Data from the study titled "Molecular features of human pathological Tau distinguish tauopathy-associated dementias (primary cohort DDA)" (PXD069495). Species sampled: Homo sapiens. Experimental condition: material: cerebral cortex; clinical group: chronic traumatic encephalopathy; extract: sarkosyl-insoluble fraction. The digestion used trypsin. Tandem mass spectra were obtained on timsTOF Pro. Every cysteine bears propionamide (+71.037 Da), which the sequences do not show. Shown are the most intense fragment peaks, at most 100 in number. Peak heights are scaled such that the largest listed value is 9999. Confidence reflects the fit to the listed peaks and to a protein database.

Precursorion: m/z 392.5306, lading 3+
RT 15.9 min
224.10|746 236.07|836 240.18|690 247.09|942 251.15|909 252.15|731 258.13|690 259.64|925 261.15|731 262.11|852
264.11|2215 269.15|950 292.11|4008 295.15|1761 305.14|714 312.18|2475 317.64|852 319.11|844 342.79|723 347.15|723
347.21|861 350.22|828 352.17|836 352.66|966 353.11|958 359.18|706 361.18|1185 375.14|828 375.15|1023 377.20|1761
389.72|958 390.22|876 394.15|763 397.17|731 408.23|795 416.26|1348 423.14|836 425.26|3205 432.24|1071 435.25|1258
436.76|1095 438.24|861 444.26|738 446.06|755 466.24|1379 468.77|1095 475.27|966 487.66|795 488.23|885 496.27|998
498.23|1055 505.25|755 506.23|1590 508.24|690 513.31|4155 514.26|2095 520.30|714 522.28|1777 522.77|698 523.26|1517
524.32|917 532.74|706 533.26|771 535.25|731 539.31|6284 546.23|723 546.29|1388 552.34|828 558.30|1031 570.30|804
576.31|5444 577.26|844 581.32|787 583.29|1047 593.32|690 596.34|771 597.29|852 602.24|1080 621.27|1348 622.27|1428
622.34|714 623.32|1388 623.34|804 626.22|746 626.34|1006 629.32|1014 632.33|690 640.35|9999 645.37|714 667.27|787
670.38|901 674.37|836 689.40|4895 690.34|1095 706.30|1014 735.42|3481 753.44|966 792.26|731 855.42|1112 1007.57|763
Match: MGD(-18.01)HLTNLHR
Confidence in the match: 85%
Other candidates: none
Mods: dehydration on D3
Chemical formula: C49H78N18O14S
Error: +2.9 ppm
Source protein: Ferritin light chain (FTL, P02792)
Species: Homo sapiens
Measured neutral mass: 1174.570 Da
Residues whose order the peaks leave open: G2-H4, H9-R10
Fragment annotation:
| m/z | ion |
|---|---|
| 292.11 | int GD(-18.01)H |
| 295.15 | y2-NH3+ |
| 312.18 | y2+ |
| 408.23 | y3-NH3+ |
| 423.14 | b4+ |
| 425.26 | y3+ |
| 466.24 | int HLTN |
| 514.26 | y9-NH3++ |
| 522.28 | y4-NH3+ |
| 522.77 | y9++ |
| 539.31 | y4+ |
| 622.34 | y5-H2O+ |
| 623.32 | y5-NH3+ |
| 640.35 | y5+ |
| 735.42 | y6-H2O+ |
| 753.44 | y6+ |